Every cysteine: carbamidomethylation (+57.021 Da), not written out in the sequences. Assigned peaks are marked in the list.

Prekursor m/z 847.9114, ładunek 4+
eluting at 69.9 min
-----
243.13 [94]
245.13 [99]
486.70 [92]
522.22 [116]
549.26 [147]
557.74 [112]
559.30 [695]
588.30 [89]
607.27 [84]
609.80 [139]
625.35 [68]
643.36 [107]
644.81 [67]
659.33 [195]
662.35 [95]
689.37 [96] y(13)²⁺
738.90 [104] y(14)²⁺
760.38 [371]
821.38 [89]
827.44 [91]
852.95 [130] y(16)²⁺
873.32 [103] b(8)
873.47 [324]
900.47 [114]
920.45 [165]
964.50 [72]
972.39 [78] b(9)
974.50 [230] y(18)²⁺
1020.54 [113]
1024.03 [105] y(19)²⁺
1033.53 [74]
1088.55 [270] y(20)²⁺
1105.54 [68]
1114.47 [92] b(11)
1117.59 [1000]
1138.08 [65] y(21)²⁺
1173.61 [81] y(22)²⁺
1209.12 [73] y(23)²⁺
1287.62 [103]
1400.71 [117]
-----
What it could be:
1. NAAEDEENVAAVEVNEEVVGILQHASANPVDR | fairly high, 90%
Formula: C141H226N42O55
Calculated mass: 3387.6179 Da
Error: -0.4 ppm
Intensity explained: 23%
Bond coverage: 10 of 31
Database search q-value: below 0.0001
Observed mass: 3387.616 Da
Order not shown by the fragments: N1-N8, N15-E16, E17-V18, G20-R32

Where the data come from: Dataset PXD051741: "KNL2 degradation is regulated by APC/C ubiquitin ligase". The sample comes from Arabidopsis thaliana. Experimental condition: extract: IgG bead affinity purification, in-gel tryptic digest. The proteins had been digested by trypsin. The mass spectrometer used for acquisition was maXis.